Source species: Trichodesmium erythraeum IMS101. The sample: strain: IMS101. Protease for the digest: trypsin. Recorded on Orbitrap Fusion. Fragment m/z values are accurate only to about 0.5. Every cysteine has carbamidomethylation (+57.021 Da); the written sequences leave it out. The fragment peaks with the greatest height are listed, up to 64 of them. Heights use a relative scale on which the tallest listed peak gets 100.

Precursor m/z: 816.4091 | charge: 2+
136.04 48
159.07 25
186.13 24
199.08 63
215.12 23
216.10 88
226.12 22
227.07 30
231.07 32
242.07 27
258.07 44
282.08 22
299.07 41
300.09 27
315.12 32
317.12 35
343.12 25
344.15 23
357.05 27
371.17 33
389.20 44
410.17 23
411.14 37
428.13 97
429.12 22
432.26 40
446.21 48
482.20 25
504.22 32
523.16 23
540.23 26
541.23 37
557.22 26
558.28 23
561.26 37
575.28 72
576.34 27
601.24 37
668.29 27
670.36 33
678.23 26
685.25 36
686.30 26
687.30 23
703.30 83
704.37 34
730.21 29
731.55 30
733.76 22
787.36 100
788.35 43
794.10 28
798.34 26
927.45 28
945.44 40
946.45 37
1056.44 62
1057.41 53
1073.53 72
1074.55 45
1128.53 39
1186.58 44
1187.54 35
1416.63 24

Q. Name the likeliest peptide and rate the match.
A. {"SQTEIQEIQADLEK": 0.99}

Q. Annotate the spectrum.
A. 428.13 is b4-H2O; 216.10 is b2; 703.30 is y6; 1073.53 is y9; 575.28 is y5; 199.08 is b2-NH3; 446.21 is b4; 1074.55 is y9 isotope; 1186.58 is y10; 389.20 is y3; 299.07 is b3-H2O; 945.44 is y8; 1128.53 is b10; 541.23 is b5-H2O; 1187.54 is y10 isotope; 317.12 is b3; 704.37 is y6 isotope; 670.36 is b6-NH3; 504.22 is y4; 927.45 is y8-H2O; 576.34 is y5 isotope; 557.22 is y5-H2O; 798.34 is b7-H2O; 1416.63 is y12; 687.30 is b6

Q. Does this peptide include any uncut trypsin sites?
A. It has none.

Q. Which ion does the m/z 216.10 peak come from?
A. m/z 216.10 is labelled b2, which refers to the first 2 residues (SQ), charge 1+.